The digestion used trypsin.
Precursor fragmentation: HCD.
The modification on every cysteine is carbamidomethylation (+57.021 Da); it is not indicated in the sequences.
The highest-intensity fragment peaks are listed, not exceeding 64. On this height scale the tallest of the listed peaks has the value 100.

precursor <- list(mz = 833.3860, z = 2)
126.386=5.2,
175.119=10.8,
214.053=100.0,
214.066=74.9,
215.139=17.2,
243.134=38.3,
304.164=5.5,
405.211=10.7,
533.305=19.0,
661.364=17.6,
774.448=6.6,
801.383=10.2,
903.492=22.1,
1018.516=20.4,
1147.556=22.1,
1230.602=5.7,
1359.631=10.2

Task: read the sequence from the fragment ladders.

With m/z 833.3860 and charge 2+, the precursor has a neutral mass of 1664.757 Da.

y ions read from the C-terminal end; the starting point is water plus a proton (19.018):
y1 175.119: +156.101 = R
y2 304.164: +129.045 = E
y3 405.211: +101.047 = T
y4 533.305: +128.094 = K
y5 661.364: +128.059 = Q
y6 774.448: +113.084 = L/I
y7 903.492: +129.044 = E
y8 1018.516: +115.024 = D
y9 1147.556: +129.040 = E
How far from the last y ion to MH+? 518.21 = unidentified residues

What the steps support is {518.21}EDELQKTER; they leave the rest open. Mass does not tell L from I, so L stands for either.

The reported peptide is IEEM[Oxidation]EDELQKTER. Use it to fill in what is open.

IEEM[Oxidation] accounts for the 518.21 gap (calc. 518.205).
Whole peptide: calculated 1664.756 Da, measured 1664.757.

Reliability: 0.99
Ion assignments:
243.134  b2
1147.556  y9
903.492  y7
1018.516  y8
533.305  y4
661.364  y5
215.139  a2
175.119  y1
405.211  y3
801.383  precursor-CH4SO 2+
774.448  y6
1230.602  y10-CH4SO
304.164  y2